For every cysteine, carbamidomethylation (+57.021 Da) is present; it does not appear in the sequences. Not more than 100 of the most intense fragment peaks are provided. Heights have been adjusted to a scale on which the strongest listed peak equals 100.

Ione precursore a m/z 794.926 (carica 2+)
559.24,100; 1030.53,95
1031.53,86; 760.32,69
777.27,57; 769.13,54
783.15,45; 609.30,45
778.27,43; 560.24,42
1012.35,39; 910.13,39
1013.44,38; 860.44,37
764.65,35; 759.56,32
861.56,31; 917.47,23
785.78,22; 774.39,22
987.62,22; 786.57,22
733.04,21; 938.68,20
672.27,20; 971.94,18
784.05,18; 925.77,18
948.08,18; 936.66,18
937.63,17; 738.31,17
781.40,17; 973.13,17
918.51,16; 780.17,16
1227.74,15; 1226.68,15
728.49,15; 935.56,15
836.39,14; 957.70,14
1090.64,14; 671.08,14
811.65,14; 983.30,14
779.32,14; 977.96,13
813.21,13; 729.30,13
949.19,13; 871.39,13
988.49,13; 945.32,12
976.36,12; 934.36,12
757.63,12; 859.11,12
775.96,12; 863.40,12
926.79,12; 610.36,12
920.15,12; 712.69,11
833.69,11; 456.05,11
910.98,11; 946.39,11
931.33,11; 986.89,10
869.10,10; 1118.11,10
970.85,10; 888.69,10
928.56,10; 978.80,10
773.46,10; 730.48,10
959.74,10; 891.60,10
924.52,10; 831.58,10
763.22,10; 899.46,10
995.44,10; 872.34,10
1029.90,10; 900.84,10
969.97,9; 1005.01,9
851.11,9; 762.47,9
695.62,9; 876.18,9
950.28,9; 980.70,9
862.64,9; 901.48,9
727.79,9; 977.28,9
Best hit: QLTISSVTSLPVSEQ [99%]
Modifications: none
Molecular formula: C68H117N17O26
Bonds covered: 5 of 14
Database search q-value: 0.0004
Residues the ladder does not order: Q1-V7, P11-V12, S13-Q15
Identified fragments:
559.24: y5
560.24: y5 isotope
672.27: y6
759.56: y7
860.44: y8
899.46: b9-H2O
917.47: b9
918.51: b9 isotope
1030.53: b10
1226.68: b12

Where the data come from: The sample was taken from Magallana gigas. Experimental condition: material: gill mitochondria; extract: phosphoprotein-enriched mitochondrial proteins. The protease here was trypsin. MS2 resolution: low (0.5 m/z tolerance).